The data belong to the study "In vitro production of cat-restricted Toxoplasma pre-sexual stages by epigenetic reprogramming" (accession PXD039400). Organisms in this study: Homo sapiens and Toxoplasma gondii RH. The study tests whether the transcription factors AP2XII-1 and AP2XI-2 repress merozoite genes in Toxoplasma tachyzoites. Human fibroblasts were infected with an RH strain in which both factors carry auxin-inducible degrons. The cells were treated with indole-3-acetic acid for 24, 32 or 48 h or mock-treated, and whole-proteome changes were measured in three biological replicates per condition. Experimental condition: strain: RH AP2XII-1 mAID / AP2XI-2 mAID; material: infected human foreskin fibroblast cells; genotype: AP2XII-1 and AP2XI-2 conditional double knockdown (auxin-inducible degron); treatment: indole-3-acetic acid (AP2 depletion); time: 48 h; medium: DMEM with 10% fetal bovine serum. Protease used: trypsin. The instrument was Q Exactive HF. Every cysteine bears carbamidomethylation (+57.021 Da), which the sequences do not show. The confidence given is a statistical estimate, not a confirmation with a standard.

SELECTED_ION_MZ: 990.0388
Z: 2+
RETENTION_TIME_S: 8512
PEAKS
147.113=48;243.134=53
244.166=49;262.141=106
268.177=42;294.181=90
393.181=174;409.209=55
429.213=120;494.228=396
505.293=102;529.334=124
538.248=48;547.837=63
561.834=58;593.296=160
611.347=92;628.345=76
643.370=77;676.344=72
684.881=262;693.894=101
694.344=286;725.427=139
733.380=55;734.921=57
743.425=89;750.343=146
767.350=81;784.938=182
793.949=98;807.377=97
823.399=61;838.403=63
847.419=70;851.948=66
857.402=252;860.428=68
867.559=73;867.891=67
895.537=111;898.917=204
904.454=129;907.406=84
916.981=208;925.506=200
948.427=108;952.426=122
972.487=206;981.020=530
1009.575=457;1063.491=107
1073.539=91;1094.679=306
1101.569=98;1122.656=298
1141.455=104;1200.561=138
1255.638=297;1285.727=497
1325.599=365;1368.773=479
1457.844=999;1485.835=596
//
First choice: KRPTLEGLNIYTVTMDK (confidence 99%)
PTMs: none; Theoretical neutral mass: 1978.0557 Da; Precursor error: +3.7 ppm; Explained intensity: 63%; Backbone bonds with an ion: 10 of 16; Taxon: Toxoplasma gondii; Observed mass: 1978.063 Da; Stretches of unproven order: K1-E6, G7-L8
Fragment assignments: 147.113 is y1; 243.134 is int. LE; 262.141 is y2; 268.177 is b2-NH3; 393.181 is y3; 494.228 is y4; 505.293 is b9++; 561.834 is b10++; 593.296 is y5; 643.370 is b11++; 676.344 is y6-H2O; 684.881 is b12-H2O++; 693.894 is b12++; 694.344 is y6; 725.427 is b6; 734.921 is b13-NH3++; 743.425 is b13++; 784.938 is b14-H2O++; 793.949 is b14++; 857.402 is y7; 895.537 is b8; 916.981 is b16++; 981.020 is parent-H2O++; 1009.575 is b9; 1122.656 is b10; 1285.727 is b11; 1368.773 is b12-H2O; 1457.844 is a13; 1485.835 is b13